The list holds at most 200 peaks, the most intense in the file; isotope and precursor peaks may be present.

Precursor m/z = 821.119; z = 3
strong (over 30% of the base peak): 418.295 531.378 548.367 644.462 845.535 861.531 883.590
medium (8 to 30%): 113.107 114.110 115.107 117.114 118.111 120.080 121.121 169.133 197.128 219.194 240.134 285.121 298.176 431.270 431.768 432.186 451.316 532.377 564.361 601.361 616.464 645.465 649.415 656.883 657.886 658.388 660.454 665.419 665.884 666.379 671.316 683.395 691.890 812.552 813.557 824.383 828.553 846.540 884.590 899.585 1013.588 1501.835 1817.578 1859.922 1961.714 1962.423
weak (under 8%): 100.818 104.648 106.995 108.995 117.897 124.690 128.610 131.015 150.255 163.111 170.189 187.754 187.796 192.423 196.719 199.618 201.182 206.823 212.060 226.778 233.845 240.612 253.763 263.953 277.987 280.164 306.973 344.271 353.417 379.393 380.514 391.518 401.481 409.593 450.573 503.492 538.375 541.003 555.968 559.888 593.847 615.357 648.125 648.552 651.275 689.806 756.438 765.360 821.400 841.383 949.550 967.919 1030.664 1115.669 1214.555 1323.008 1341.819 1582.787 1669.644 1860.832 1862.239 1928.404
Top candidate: (+304.21)-IIIPAAFS(+79.97)NTSTP(+15.99)VTPK(+304.21) (prob. 0.40); alternatively (+304.21)-IIIPAAFSNT(+79.97)STP(+15.99)VTPK(+304.21) (prob. 0.30); alternatively (+304.21)-IIIPAAFSNTST(+79.97)P(+15.99)VTPK(+304.21) (prob. 0.10); alternatively (+304.21)-IIIPAAFSNTS(+79.97)TP(+15.99)VTPK(+304.21) (prob. 0.10)
Peak annotations (first sequence): 451.316 = y1 +K(+304.21), 548.367 = y2 +P, 649.415 = y3 +T, 861.531 = y5 +P(+15.99)V, 431.270 = y5 2+, 418.295 = b1 +(+304.21)-I, 531.378 = b2 +I, 644.462 = b3 +I, 812.552 = b5 +PA, 883.590 = b6 +A, 1030.664 = b7 +F, 616.464 = a3, 240.134 = int. PAA, 280.164 = int. VTP-H2O, 298.176 = int. VTP, 113.107 = reporter ion, 114.110 = reporter ion, 115.107 = reporter ion, 117.114 = reporter ion, 118.111 = reporter ion, 121.121 = reporter ion, 431.768 = y5 2+ iso1, 532.377 = b2 iso1, 645.465 = b3 iso1, 813.557 = b5 iso1, 884.590 = b6 iso1

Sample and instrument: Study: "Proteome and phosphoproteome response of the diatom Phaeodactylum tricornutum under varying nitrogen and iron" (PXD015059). Sample species: Phaeodactylum tricornutum. Recorded for this sample: material: cells; fraction: fraction 1. For these measurements the instrument was LTQ Orbitrap Velos.